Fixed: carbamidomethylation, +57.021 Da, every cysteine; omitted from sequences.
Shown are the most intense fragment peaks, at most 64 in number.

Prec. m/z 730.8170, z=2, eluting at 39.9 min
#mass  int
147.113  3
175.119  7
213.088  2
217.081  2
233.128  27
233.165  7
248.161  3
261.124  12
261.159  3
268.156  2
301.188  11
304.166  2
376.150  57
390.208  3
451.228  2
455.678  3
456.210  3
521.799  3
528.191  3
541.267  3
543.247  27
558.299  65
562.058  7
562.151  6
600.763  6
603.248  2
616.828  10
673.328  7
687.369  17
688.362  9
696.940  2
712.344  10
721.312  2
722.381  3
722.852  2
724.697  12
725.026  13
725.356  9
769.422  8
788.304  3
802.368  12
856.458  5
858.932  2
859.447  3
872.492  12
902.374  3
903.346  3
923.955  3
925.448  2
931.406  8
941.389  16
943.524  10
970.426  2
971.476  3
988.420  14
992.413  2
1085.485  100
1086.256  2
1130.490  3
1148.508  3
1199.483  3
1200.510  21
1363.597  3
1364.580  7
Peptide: PYDPGEEDPAQSR
Posterior probability: 99%
Alternatives: none close
Modified residues: none
Elemental formula: C61H89N17O25
Theoretical neutral mass: 1459.6216 Da
Precursor error: -1.4 ppm
Matched intensity: 62%
Order not fixed by the main ion series: P9-A10
Identified fragments:
| m/z | ion |
|---|---|
| 175.119 | y1 |
| 390.208 | y3 |
| 558.299 | y5 |
| 673.328 | y6 |
| 802.368 | y7 |
| 931.406 | y8 |
| 988.420 | y9 |
| 1085.485 | y10 |
| 543.247 | y10^2 |
| 1200.510 | y11 |
| 600.763 | y11^2 |
| 1363.597 | y12 |
| 261.124 | b2 |
| 376.150 | b3 |
| 788.304 | b7 |
| 903.346 | b8 |
| 1199.483 | b11 |
| 541.267 | y5-NH3 |
| 970.426 | y9-H2O |
| 233.128 | a2 |
| 213.088 | internal DP |
| 528.191 | internal PGEED |

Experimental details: The specimen is from Homo sapiens. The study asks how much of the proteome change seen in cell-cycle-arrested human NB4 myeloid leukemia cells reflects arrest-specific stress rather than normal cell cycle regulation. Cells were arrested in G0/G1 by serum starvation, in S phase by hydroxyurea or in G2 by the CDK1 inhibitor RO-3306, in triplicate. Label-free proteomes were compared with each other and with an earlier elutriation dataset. Experimental condition: strain: NB4; material: cells; medium: RPMI-1640; method: label-free nanoLC-MS/MS, Q Exactive, Top10 HCD. How were the ions fragmented? By HCD.